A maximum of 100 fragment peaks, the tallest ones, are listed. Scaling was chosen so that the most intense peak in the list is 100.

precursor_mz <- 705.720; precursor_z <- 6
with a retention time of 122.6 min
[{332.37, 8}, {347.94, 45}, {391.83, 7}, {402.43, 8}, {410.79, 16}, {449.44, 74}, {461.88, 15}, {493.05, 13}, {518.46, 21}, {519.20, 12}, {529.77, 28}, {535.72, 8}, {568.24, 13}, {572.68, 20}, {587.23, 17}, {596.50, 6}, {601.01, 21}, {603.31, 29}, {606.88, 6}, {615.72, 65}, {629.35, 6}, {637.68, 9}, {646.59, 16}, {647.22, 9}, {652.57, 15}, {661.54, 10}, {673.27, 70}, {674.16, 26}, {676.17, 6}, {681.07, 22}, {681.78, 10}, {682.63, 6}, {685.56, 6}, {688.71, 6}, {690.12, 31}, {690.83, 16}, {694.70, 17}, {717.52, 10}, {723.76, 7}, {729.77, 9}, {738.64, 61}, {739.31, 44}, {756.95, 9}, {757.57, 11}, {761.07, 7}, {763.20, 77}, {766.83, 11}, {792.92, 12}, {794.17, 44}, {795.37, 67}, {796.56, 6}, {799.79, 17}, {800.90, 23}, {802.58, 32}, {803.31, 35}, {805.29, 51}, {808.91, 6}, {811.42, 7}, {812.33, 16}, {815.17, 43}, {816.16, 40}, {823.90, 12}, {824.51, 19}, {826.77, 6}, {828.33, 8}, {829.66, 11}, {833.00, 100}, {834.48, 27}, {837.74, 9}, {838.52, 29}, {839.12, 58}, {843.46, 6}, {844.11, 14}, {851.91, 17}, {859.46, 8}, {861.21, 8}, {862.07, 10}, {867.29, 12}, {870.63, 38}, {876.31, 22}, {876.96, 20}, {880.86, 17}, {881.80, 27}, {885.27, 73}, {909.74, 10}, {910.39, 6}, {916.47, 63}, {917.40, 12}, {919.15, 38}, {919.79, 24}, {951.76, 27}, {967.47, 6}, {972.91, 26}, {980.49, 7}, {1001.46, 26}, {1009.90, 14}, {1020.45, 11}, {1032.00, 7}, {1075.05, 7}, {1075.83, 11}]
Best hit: [+304.2071]-C[+57.0215]K[+304.2071]PPLSSPILELHSEDTLQMDGHILDSK[+304.2071]R - 99%
Modifications: a TMTpro tag on the N-terminus, carbamidomethylation on C1, a TMTpro tag on K2 and a TMTpro tag on K28
Formula: C166[13C]21H309N43[15N]6O56S2
Calculated mass: 4228.2806 Da
Species: Homo sapiens
Residues the ladder does not order: C1-K2, P3-S6, P8-H13, S14-L18, Q19-D26, S27-R29
What each peak is: 347.94 y3^2, 449.44 b2^2, 646.59 b6^2, 690.12 b7^2, 738.64 b8^2 or y10^2, 802.58 y11^2, 919.15 y21^3 or b19^3, 1075.05 y16^2

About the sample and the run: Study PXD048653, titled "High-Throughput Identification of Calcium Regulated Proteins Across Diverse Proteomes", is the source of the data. This one is from Homo sapiens. Conditions of this sample: strain: HEK293T; material: cell lysate, soluble fraction after heating; treatment: thermal gradient 42-62 °C (PISA). Digestion was done with trypsin. The peptide ions were fragmented by CID; the mass spectrometer was Orbitrap Eclipse. Fragment masses are of low resolution, good to about 0.5 m/z.